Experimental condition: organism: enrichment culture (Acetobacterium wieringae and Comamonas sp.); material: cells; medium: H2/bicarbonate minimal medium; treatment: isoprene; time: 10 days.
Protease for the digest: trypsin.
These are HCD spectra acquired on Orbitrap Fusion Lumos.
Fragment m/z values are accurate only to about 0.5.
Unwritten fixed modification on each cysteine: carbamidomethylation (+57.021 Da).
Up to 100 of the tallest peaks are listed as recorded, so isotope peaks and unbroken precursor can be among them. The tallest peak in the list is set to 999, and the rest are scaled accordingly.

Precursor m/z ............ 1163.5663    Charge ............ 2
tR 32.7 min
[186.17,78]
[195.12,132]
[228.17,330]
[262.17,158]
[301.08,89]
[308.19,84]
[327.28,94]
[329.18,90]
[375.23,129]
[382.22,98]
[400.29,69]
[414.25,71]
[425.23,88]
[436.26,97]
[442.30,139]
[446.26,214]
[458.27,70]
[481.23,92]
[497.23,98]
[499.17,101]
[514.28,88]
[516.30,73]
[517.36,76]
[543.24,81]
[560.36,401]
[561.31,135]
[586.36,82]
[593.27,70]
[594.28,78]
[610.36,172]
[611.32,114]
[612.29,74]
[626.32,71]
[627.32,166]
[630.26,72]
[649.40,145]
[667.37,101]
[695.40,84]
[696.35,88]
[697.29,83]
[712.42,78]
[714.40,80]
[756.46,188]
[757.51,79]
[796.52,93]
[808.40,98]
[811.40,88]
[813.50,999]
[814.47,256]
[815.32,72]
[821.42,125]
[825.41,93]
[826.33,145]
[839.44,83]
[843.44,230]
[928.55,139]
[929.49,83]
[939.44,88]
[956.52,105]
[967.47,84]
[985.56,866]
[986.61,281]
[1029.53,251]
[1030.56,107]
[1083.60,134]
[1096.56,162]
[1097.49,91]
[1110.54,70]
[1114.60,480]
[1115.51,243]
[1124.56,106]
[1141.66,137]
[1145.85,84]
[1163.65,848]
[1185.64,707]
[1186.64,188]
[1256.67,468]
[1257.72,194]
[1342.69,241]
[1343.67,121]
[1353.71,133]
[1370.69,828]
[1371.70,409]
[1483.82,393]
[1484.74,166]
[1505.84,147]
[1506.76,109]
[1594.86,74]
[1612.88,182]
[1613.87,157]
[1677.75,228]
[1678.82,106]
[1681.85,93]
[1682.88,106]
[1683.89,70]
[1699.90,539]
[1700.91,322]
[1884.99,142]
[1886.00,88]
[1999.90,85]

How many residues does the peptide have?
Its length is 23 residues.

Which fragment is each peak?
262.17 → y2 +DK
375.23 → y3 +L
446.26 → y4 +A
560.36 → y5 +N
756.46 → y7 +PV
813.50 → y8 +G
928.55 → y9 +D
985.56 → y10 +G
1114.60 → y11 +E
1185.64 → y12 +A
593.27 → y12++
1256.67 → y13 +A
1370.69 → y14 +N
1483.82 → y15 +I
1612.88 → y16 +E
1699.90 → y17 +S
1884.99 → y19 +GQ
1999.90 → y20 +D
228.17 → b2 +IN
327.28 → b3 +V
442.30 → b4 +D
499.17 → b5 +G
627.32 → b6 +Q
714.40 → b7 +S
843.44 → b8 +E
956.52 → b9 +I
1141.66 → b11 +NA
543.24 → y5-NH3
796.52 → y8-NH3
1096.56 → y11-H2O
1353.71 → y14-NH3
1594.86 → y16-H2O
1681.85 → y17-H2O
1682.88 → y17-NH3
425.23 → b4-NH3
481.23 → b5-H2O
610.36 → b6-NH3
696.35 → b7-H2O
825.41 → b8-H2O
826.33 → b8-NH3
939.44 → b9-NH3
1124.56 → b11-NH3
414.25 → a4
561.31 → y5 13C
757.51 → y7 13C
814.47 → y8 13C
929.49 → y9 13C
986.61 → y10 13C
1097.49 → y11-H2O 13C
1115.51 → y11 13C
1186.64 → y12 13C
1257.72 → y13 13C
1371.70 → y14 13C
1484.74 → y15 13C
1613.87 → y16 13C
1683.89 → y17-NH3 13C
1700.91 → y17 13C
1886.00 → y19 13C

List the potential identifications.
INVDGQSEINAAEGDGPVNALDK
Probability: 0.99